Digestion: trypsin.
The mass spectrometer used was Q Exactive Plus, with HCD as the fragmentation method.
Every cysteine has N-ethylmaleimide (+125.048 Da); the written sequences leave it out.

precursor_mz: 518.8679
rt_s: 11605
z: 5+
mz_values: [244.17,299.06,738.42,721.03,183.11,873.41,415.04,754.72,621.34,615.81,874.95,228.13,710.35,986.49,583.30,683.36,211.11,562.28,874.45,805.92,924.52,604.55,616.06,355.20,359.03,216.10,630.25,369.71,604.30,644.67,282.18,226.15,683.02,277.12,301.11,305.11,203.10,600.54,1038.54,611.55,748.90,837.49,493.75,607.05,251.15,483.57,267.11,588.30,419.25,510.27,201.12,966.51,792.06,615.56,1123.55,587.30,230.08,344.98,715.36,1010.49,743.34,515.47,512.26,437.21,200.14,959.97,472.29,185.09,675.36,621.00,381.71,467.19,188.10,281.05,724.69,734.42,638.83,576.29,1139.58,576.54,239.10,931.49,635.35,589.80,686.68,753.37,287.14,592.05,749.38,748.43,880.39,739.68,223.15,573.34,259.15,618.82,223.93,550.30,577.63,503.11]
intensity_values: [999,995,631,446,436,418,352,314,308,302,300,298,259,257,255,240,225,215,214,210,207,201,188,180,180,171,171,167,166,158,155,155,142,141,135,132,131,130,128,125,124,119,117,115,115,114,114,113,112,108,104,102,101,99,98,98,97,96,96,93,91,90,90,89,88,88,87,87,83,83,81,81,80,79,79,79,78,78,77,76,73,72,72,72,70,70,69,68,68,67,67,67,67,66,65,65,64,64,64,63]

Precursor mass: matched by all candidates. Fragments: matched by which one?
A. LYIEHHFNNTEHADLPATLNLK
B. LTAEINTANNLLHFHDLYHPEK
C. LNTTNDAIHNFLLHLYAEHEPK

Select C (LNTTNDAIHNFLLHLYAEHEPK). Count of matched b and y ions: 2 for A, 1 for B and 22 for C.

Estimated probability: 0.99
Ion assignments: y(2) = 244.17, y(4) = 510.27, y(6) = 710.35, y(7) = 873.41, y(7)++ = 437.21, y(8) = 986.49, y(8)++ = 493.75, y(9) = 1123.55, y(9)++ = 562.28, y(10)++ = 618.82, y(11)++ = 675.36, y(12)++ = 748.90, y(13)++ = 805.92, y(14)++ = 874.45, y(14)+++ = 583.30, y(15)+++ = 621.00, y(16)++ = 966.51, y(16)+++ = 644.67, y(17)+++ = 683.02, y(18)+++ = 721.03, y(19)+++ = 754.72, b(2) = 228.13, y(2)-H2O = 226.15, y(3)-H2O = 355.20, b(2)-NH3 = 211.11, a(2) = 200.14, precursor-NH3^5 = 515.47, internal-NDA = 301.11, internal-AEHE = 467.19, internal-IHNF = 512.26, y(17)+++ iso1 = 683.36, y(14)++ iso1 = 874.95